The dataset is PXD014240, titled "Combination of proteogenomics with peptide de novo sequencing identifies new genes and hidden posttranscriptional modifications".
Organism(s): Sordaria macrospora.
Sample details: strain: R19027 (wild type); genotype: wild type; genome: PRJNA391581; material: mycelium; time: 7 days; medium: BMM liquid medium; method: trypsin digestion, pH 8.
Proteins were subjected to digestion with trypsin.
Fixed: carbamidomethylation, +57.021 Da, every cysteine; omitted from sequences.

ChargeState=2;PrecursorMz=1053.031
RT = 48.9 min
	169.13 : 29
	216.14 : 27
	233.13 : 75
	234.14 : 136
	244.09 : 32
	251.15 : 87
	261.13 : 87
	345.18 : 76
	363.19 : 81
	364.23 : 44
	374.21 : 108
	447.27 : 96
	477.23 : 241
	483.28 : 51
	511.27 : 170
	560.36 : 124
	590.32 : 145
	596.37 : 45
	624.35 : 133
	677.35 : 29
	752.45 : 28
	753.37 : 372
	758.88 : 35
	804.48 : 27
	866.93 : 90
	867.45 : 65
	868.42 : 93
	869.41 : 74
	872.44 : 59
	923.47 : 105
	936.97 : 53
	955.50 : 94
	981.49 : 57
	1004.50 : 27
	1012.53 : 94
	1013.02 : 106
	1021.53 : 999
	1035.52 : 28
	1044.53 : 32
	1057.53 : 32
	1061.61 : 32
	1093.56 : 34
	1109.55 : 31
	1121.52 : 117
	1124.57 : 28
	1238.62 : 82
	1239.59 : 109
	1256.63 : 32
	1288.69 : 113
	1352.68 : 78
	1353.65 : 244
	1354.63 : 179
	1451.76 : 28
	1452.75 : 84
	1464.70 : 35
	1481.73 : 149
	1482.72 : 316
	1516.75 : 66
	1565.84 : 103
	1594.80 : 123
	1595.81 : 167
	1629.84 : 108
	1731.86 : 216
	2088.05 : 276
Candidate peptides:
1. M[Oxidation]ILHLKDEQLDYLNESK (confidence 0.99)
Modified residues: oxidation on M1
Elemental formula: C92H149N23O31S
Monoisotopic mass: 2104.0511 Da
Intensity explained: 45%
Bond coverage: 13 of 16
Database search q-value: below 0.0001
Protein match: Histidine kinase/HSP90-like ATPase domain-containing protein (SMACR_04445, A0A8S8ZWW4)
Position in protein: 174-190
Observed mass: 2104.047 Da
Residues the ladder does not order: M1-I2, D7-E8, S16-K17
Peak annotations: 216.14 -> y2-H2O; 233.13 -> a2; 234.14 -> y2; 261.13 -> b2; 345.18 -> y3-H2O; 363.19 -> y3; 364.23 -> int(ILH); 374.21 -> b3; 447.27 -> b4-CH4SO; 477.23 -> y4; 483.28 -> a4; 511.27 -> b4; 560.36 -> b5-CH4SO; 590.32 -> y5; 624.35 -> b5; 752.45 -> b6; 753.37 -> y6; 868.42 -> y7; 981.49 -> y8; 1044.53 -> p-NH3^2+; 1109.55 -> y9; 1124.57 -> b9; 1288.69 -> b11-CH4SO; 1352.68 -> b11; 1451.76 -> b12-CH4SO; 1464.70 -> y12-NH3; 1481.73 -> y12; 1594.80 -> y13; 1595.81 -> y13 isotope; 1731.86 -> y14